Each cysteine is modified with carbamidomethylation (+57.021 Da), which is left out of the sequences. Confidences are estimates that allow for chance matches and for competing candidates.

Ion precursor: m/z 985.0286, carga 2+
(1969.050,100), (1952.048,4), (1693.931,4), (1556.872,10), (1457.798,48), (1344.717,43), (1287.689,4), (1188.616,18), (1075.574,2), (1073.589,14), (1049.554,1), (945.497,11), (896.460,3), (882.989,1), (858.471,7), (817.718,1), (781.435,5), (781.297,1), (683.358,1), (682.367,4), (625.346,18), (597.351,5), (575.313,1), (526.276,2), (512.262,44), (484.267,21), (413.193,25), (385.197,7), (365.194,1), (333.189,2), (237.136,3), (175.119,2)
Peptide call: FGAHVIGVDKSPSVLESAR
Match probability: 0.99
Also possible: none
Formula: C87H141N25O27
Mass error: -0.1 ppm
Explained intensity: 97%
Backbone bonds with an ion: 13 of 18
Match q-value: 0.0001
Source protein: UDP-N-acetyl-D-mannosamine dehydrogenase (NVIE_027330, A0A060HPE7)
Residues: 43-61
Taxon: Nitrososphaera viennensis
Precursor neutral mass: 1968.043 Da
Residues the ladder does not order: F1-G2, P12-V14, L15-E16, S17-A18
Fragment assignments: {"175.119": "y1 +R", "333.189": "y3 +SA", "575.313": "y5 +LE", "858.471": "y8 +PSV", "945.497": "y9 +S", "1073.589": "y10 +K", "1188.616": "y11 +D", "1287.689": "y12 +V", "1344.717": "y13 +G", "1457.798": "y14 +I", "1556.872": "y15 +V", "1693.931": "y16 +H", "882.989": "y17 2+ +A", "413.193": "b4", "512.262": "b5 +V", "625.346": "b6 +I", "682.367": "b7 +G", "781.435": "b8 +V", "896.460": "b9 +D", "385.197": "a4", "484.267": "a5", "597.351": "a6", "1969.050": "p", "237.136": "int HV", "365.194": "int GAHV"}

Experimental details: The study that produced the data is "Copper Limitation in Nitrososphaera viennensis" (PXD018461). This one is from Nitrososphaera viennensis EN76. The sample: strain: EN76; material: cells; treatment: copper limitation (TETA chelator); time: 13 days; extract: TRIzol protein extract. The peptides result from digestion with trypsin. Mass spectrometer: Q Exactive Plus. Multiply charged fragments may be listed at their singly charged m/z, since the data were charge-deconvoluted.